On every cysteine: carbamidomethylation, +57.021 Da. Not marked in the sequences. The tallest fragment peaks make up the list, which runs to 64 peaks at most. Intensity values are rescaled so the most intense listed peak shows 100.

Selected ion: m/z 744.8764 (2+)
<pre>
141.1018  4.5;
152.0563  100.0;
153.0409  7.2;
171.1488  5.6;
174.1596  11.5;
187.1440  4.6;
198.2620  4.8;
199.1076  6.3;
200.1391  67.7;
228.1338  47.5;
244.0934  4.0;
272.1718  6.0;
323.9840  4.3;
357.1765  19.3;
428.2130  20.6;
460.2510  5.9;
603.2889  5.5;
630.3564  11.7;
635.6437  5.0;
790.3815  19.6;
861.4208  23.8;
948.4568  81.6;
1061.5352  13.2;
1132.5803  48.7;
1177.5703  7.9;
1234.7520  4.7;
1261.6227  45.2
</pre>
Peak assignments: 272.17 [y2 +PR] | 460.25 [y4 +ST] | 630.36 [y6 +GI] | 790.38 [y7 +C] | 861.42 [y8 +A] | 948.46 [y9 +S] | 1061.54 [y10 +L] | 1132.58 [y11 +A] | 1261.62 [y12 +E] | 228.13 [b2 +NI] | 357.18 [b3 +E] | 428.21 [b4 +A] | 200.14 [a2] | 199.11 [internal TP]
Best hit: NIEALSACGISTPR (confidence 99%)
Calculated mass: 1487.7402 Da
Share of listed intensity explained: 71%
Source protein: Mitochondrial transcription termination factor family protein (mter-4, Q7YTL5)
Organism: Caenorhabditis elegans
Measured neutral mass: 1487.738 Da
Residues whose order the peaks leave open: N1-I2, G9-I10, S11-T12, P13-R14

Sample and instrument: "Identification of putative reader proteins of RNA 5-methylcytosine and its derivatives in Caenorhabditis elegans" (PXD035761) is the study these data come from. Taxonomy: Caenorhabditis elegans. Sample details: material: whole worm lysate, RNA bait pulldown; time: gravid adult; medium: NGM plates with E. coli HB101. Protein digestion was performed with trypsin. Instrument | Q Exactive. These are deconvoluted peaks, so an ion of higher charge, the precursor included, can appear at its 1+ m/z.